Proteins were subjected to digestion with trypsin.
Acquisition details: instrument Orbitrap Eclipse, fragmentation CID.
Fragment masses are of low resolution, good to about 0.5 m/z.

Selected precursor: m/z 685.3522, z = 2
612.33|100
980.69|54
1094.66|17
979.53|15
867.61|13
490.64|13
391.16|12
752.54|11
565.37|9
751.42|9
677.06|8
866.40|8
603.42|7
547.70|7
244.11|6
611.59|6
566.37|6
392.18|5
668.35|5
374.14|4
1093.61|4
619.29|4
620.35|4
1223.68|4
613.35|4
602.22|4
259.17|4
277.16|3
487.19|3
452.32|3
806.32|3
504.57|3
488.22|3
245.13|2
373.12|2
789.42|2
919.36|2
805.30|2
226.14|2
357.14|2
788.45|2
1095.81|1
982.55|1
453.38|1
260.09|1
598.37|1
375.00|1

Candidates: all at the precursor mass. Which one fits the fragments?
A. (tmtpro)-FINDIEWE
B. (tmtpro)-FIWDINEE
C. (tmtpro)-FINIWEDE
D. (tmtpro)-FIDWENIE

Answer: B, (tmtpro)-FIWDINEE. Tally of matched b and y ions: 3 for A, 11 for B, 4 for C and 6 for D.

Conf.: secure
Peak labels: 259.17 (y2-18), 277.16 (y2), 373.12 (y3-18), 374.14 (y3-17), 375.00 (y3-17+i), 391.16 (y3), 452.32 (b1), 453.38 (b1+i), 487.19 (y4-17), 565.37 (b2), 602.22 (y5-17), 619.29 (y5), 677.06 (parent-17(2+)), 751.42 (b3), 805.30 (y6), 866.40 (b4), 979.53 (b5), 1093.61 (b6)